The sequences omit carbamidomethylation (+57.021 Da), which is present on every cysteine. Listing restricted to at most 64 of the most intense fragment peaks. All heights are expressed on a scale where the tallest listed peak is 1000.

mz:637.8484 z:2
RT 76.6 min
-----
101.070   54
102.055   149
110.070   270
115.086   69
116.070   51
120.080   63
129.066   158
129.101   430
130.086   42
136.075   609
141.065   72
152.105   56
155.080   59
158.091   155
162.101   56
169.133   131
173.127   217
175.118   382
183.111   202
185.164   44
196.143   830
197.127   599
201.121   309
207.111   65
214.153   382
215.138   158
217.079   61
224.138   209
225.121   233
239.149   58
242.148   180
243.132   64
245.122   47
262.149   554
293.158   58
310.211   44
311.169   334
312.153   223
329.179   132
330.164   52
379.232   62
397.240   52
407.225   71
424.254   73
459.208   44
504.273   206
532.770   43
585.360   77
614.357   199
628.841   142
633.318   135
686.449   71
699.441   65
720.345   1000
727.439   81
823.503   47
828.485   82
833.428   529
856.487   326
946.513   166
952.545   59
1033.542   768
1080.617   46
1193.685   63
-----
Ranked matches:
1. QLSLISELESR: 0.99
Mods: none
Monoisotopic mass: 1273.6878 Da
Error: -4.3 ppm
Share of listed intensity explained: 58%
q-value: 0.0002
Protein's organism: Streptomyces coelicolor
Neutral mass: 1273.682 Da
Residues the ladder does not order: Q1-L2, L8-E9
What each peak is: 175.118 y1 | 262.149 y2 | 504.273 y4 | 633.318 y5 | 720.345 y6 | 833.428 y7 | 946.513 y8 | 1033.542 y9 | 242.148 b2 | 329.179 b3 | 158.091 y1-NH3 | 245.122 y2-NH3 | 224.138 b2-H2O | 225.121 b2-NH3 | 311.169 b3-H2O | 312.153 b3-NH3 | 424.254 b4-H2O | 101.070 a1 | 214.153 a2 | 628.841 parent-H2O²⁺ | 173.127 internal LS-CO | 183.111 internal LS-H2O | 201.121 internal LS | 215.138 internal EL-CO | 217.079 internal SE | 243.132 internal EL | 330.164 internal ISE | 459.208 internal SELE | 102.055 immonium E

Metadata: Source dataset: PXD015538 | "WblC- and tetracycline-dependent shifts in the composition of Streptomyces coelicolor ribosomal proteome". In terms of species, the sample is from Streptomyces coelicolor A3(2). The proteins had been digested by trypsin. The fragmentation method was HCD, and the measurements were made on Q Exactive.